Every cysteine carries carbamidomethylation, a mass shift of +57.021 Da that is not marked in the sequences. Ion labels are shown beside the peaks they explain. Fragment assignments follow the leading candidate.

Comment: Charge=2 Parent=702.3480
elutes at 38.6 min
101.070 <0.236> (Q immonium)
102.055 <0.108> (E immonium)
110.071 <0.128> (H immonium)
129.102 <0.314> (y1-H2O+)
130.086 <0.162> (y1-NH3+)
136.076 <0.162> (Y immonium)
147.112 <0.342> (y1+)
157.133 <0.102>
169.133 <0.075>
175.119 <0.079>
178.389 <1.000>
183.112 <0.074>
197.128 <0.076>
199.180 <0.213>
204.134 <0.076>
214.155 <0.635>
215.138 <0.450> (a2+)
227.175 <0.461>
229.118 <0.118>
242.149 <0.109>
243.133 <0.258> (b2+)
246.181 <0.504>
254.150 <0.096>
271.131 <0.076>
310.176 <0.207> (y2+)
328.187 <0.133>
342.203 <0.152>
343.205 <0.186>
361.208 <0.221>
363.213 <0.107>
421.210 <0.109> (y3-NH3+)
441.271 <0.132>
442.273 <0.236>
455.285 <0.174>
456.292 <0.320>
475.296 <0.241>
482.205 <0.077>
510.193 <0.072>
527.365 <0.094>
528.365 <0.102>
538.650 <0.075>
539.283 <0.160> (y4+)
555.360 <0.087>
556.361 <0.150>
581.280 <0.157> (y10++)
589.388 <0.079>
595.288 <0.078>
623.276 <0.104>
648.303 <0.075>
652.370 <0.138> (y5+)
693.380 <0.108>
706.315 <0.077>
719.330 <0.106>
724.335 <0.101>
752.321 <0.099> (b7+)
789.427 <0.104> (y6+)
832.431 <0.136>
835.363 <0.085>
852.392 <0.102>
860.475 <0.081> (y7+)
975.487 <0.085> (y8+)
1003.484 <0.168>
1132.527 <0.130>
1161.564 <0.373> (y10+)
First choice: LEGEDAHLTQYK
Chance of being right: 0.90
Modifications: none
Elemental formula: C61H94N16O22
Monoisotopic mass: 1402.6729 Da
Precursor error: +6.1 ppm
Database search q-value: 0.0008
Termini: one end was not made by the enzyme
Residues the ladder does not order: L1-E2, G3-E4, T9-Q10

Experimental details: This one is from Homo sapiens. The sample: material: facial skin (microdermabrasion sample). Digest: trypsin. Instrument and fragmentation method: Orbitrap Fusion Lumos, HCD.